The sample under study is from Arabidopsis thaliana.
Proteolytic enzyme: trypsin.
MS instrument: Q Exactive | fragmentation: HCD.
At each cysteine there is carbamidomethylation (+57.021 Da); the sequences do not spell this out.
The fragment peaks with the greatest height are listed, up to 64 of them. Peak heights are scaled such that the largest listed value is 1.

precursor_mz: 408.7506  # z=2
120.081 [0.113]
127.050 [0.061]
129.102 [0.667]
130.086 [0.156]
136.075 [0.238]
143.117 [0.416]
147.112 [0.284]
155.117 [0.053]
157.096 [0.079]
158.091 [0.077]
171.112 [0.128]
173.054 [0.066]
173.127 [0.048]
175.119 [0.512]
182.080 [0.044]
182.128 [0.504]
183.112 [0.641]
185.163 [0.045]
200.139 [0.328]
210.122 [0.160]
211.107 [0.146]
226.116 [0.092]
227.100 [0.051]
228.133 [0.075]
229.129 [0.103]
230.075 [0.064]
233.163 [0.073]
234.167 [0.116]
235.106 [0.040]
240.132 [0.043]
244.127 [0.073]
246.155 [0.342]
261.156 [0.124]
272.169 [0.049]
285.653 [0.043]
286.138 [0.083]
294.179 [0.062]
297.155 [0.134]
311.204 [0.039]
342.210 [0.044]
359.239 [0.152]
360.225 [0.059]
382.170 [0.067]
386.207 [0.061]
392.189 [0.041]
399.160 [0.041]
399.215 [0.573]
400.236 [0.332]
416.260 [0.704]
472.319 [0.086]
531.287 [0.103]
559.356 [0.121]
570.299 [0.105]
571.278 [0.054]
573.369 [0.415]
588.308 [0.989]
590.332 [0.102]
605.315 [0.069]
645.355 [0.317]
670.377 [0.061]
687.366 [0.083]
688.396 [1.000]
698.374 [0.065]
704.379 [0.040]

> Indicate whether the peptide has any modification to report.
Modifications to report: none.

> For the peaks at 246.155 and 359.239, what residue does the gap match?
It works out to 113.084, which fits leucine or isoleucine (L/I) (residue mass 113.084).

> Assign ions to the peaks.
- y_1 +R, 175.119
- y_2 +A, 246.155
- y_3 +L, 359.239
- y_4 +L, 472.319
- y_5 +T, 573.369
- y_6 +D, 688.396
- b_2 +KD, 244.127
- y_1-NH3, 158.091
- y_2-NH3, 229.129
- y_3-NH3, 342.210
- b_2-H2O, 226.116
- b_2-NH3, 227.100
- p-NH3++, 400.236

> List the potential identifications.
1) KDTLLAR (99%)

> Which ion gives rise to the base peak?
The ion at m/z 688.396 is y_6, corresponding to the last 6 residues (DTLLAR), charge 1+.

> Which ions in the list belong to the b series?
b2.

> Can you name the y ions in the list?
y1, y2, y3, y4, y5 and y6.